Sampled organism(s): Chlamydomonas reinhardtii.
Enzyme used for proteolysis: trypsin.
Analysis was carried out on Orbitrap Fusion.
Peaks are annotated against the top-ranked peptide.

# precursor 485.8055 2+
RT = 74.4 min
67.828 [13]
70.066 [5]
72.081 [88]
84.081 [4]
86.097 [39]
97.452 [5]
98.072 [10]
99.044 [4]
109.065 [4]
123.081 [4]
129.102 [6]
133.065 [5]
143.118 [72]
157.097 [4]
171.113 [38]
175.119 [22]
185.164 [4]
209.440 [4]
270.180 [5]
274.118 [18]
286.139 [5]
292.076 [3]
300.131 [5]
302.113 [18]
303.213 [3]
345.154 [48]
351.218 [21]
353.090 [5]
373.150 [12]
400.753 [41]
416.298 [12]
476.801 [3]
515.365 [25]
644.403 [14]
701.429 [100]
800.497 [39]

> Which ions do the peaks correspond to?
* 175.12 = y1
* 303.21 = y2
* 416.30 = y3
* 515.37 = y4
* 644.40 = y5
* 701.43 = y6
* 351.22 = y6(2+)
* 800.50 = y7
* 400.75 = y7(2+)
* 171.11 = b2
* 270.18 = b3
* 143.12 = a2
* 476.80 = p-18(2+)
* 129.10 = int. VG-28
* 157.10 = int. VG
* 286.14 = int. VGE
* 72.08 = Imm-V
* 84.08 = Imm-K-17
* 86.10 = Imm-L/I

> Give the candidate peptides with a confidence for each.
GLVGEVIKR [99%]

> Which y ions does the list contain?
y1, y2, y3, y4, y5, y6 and y7.

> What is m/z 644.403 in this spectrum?
The ion at m/z 644.403 is y5, corresponding to the last 5 residues (EVIKR), charge 1+.